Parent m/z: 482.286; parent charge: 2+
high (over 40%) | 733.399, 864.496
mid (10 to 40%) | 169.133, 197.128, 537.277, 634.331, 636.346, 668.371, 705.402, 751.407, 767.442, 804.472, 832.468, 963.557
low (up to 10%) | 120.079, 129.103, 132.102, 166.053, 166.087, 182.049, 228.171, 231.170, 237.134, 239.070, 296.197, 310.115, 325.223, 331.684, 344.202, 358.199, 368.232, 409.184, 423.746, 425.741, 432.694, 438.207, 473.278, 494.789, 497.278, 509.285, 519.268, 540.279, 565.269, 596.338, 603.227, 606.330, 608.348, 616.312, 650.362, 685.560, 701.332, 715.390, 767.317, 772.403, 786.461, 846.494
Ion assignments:
ion	m/z
y1	132.102
y2	231.170
y3	368.232
y5	540.279
y6	668.371
y7	767.442
y8	864.496
b2	197.128
b3	296.197
b6	596.338
b7	733.399
b8	832.468
y6-18	650.362
y8-18^2+	423.746
b7-18	715.390
b7-18^2+	358.199
a2	169.133
a7	705.402
a8	804.472
precursor-18^2+	473.278
precursor	963.557
internal VK	228.171
internal HV	237.134
internal GDH	310.115
internal PVK	325.223
internal GDHV	409.184
internal KGDH	438.207
internal PVKGDH	634.331
Assignment: VPVKGDHVI
Match confidence: confident
PTMs: none
Formula: C44H74N12O12
Share of listed intensity explained: 81%
Bond coverage: 7 of 8
Protein match: Exosome complex component RRP40 (EXOSC3, Q9NQT5)
Residues: 110-118
Protein's organism: Homo sapiens
Residues whose order the peaks leave open: G5-D6

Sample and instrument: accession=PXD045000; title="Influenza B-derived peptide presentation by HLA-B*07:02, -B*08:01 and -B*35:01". Organism of origin: Homo sapiens. The study identifies influenza B virus peptides presented by HLA-B*07:02, -B*08:01 and -B*35:01, using C1R B-lymphoblastoid cells transfected with each allele, infected with influenza B or left uninfected, and profiling HLA class I immunopeptidomes. This deposit holds the uninfected C1R.B*07:02 and C1R.B*35:01 samples, each split into 9 peptide fraction pools. Conditions of this sample: strain: C1R.B*35:01; material: B-lymphoblastoid cells; genotype: transfected with HLA-B*35:01; treatment: uninfected; extract: HLA class I peptides immunopurified with W6/32 antibody; fraction: pool 1. Enzyme field: none; sample not digested. Analysis was carried out on Q Exactive.